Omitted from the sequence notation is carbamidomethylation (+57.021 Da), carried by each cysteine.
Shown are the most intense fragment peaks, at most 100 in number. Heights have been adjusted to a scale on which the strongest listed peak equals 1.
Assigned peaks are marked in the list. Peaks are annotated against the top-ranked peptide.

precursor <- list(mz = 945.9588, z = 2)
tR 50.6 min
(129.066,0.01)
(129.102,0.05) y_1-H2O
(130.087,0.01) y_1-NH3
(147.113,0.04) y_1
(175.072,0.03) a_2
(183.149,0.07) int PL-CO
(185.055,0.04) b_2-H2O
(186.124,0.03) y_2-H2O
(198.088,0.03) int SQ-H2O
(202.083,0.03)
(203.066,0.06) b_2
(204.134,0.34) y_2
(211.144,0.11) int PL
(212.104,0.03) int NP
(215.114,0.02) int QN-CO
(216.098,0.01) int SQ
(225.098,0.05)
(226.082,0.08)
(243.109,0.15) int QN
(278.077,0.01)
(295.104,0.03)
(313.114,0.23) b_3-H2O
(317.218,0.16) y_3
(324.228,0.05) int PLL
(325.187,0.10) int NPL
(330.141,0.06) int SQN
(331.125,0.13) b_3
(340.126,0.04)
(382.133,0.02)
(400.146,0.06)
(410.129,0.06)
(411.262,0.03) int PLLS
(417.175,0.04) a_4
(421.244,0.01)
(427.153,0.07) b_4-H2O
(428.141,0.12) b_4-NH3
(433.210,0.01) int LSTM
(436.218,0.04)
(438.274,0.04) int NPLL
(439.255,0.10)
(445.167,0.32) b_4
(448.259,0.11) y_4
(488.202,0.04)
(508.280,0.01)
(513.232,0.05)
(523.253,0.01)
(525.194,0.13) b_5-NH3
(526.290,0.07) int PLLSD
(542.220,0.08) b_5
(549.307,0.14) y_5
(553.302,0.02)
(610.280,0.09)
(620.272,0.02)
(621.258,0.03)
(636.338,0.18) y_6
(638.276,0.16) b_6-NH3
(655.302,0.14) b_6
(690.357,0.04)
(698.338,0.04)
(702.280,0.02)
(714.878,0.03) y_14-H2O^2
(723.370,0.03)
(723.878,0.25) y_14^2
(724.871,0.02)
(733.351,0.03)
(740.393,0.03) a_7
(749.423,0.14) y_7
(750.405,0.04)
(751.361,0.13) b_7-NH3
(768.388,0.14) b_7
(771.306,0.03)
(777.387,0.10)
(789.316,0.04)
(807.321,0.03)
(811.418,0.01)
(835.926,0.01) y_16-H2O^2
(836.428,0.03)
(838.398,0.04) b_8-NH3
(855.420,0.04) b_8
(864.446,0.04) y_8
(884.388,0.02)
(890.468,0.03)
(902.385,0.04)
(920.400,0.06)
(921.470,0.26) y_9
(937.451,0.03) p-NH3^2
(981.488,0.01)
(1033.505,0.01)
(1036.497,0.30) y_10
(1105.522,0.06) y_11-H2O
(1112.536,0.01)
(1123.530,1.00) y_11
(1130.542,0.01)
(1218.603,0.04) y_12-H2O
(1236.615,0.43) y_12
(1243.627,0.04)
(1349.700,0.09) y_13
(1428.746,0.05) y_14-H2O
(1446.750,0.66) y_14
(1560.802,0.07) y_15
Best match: DSQNPLLSDGDLSTMIGK [almost certain, 99%]
Mods: none | Theoretical neutral mass: 1889.9041 Da | Intensity explained: 83% | Cleavages seen: 16 of 17 | Protein: Transcription initiation factor IIB (GTF2B, Q00403) | Location: 69-86 | Precursor neutral mass: 1889.903 Da | Order taken from the database: D1-S2

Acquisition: The sample originates from Homo sapiens. These are HCD spectra.